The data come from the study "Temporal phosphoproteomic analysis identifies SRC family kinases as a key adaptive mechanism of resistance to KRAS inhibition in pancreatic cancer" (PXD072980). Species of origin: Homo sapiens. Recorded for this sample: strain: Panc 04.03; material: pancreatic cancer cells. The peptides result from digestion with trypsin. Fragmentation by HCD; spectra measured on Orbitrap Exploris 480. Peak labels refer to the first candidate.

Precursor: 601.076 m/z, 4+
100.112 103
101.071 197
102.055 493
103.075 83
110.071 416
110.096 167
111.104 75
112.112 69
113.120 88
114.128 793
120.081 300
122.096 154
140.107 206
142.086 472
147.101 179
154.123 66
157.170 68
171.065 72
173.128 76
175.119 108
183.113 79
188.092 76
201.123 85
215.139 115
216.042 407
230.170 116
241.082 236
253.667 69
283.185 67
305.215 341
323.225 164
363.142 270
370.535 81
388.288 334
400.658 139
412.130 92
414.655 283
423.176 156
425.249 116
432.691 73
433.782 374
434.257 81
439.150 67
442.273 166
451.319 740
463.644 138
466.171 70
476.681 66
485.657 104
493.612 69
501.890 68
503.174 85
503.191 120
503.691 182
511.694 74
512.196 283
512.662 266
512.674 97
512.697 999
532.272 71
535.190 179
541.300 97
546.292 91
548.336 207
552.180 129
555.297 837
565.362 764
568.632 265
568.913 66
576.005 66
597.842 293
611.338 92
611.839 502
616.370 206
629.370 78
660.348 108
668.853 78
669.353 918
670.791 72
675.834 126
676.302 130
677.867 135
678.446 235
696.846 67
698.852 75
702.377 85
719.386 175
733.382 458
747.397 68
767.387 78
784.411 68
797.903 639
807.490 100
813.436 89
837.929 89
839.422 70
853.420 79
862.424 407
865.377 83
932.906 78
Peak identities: {"immonium Q": 101.071, "immonium E": 102.055, "immonium Y(ph)": 216.042, "y2²⁺": 283.185, "tag ion": 305.215, "b2²⁺": 433.782, "b1": 434.257, "y1": 451.319, "b3-H2O²⁺": 546.292, "y2-NH3": 548.336, "b3²⁺": 555.297, "y2": 565.362, "b4²⁺": 611.839, "b5-H2O²⁺": 660.348, "b5²⁺": 669.353, "y3": 678.446, "b6²⁺": 733.382, "b7²⁺": 797.903, "y4": 807.490, "b8-H2O²⁺": 853.420, "b8²⁺": 862.424}
Best hit: (+304.21)-EK(+304.21)Y(+79.97)IDQEELNK(+304.21)
Probability: 99%
Mods: a TMTpro tag on the N-terminus, a TMTpro tag on K2, phosphorylation on Y3 and a TMTpro tag on K11; Formula: C85[13C]21H173N18[15N]6O35P; Calculated monoisotopic mass: 2400.2759 Da; Explained intensity: 40%; Cleavages seen: 10 of 10; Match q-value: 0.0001; Observed mass: 2400.275 Da; Order not shown by the fragments: none